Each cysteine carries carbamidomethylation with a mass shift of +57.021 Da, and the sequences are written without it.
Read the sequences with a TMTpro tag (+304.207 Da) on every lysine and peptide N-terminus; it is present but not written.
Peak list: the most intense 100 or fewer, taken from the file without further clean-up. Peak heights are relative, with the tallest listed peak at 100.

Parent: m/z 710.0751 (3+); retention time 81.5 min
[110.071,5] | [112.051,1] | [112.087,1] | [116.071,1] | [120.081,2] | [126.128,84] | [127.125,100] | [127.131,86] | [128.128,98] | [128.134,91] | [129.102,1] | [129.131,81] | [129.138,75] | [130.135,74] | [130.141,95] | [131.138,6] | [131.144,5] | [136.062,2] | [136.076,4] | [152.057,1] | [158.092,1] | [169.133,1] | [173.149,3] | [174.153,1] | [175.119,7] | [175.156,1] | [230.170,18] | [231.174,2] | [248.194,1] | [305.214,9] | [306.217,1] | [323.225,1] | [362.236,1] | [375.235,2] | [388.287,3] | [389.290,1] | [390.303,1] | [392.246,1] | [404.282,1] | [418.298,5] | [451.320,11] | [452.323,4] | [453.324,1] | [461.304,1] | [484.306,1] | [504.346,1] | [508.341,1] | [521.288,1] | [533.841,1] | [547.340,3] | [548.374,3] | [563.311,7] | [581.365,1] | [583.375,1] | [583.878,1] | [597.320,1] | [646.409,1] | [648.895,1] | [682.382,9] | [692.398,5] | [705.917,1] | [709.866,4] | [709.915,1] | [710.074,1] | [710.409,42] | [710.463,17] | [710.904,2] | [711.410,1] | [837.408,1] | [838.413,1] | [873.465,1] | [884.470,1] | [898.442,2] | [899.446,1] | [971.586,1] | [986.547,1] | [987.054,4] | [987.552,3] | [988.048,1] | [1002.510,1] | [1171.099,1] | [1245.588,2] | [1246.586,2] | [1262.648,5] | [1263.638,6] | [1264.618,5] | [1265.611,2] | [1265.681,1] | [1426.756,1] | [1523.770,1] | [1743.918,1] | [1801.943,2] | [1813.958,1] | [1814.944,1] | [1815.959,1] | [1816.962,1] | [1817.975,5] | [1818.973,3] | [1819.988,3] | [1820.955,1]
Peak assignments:
- 126.128: reporter
- 127.125: reporter
- 127.131: reporter
- 128.128: reporter
- 128.134: reporter
- 129.131: reporter
- 129.138: reporter
- 130.135: reporter
- 130.141: reporter
- 131.138: reporter
- 131.144: reporter
- 136.076: imm. Y
- 305.214: intact tag
- 306.217: intact tag 13C
- 390.303: a1
- 418.298: b1
- 451.320: y1
- 452.323: y1 13C
- 453.324: y1 13C2
- 547.340: b2
- 692.398: b3-18
- 710.074: precursor^3
- 873.465: b4
- 1002.510: b5
- 1245.588: b7
- 1246.586: b7 13C
Best candidate: LEYYENEKK
Probability correct: 0.98
Calculated monoisotopic mass: 2127.2034 Da
Explained intensity: 80%
Source protein: Insulin receptor substrate 1 (IRS1, P35568)
Location: 44-52
Taxon: Homo sapiens
Precursor neutral mass: 2127.203 Da
Order taken from the database: N6-E7

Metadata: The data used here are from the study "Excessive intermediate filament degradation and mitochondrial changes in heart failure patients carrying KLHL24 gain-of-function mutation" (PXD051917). Source species: Homo sapiens. Proteolytic enzyme: trypsin. Tandem mass spectra were obtained on Orbitrap Exploris 480 by means of HCD fragmentation.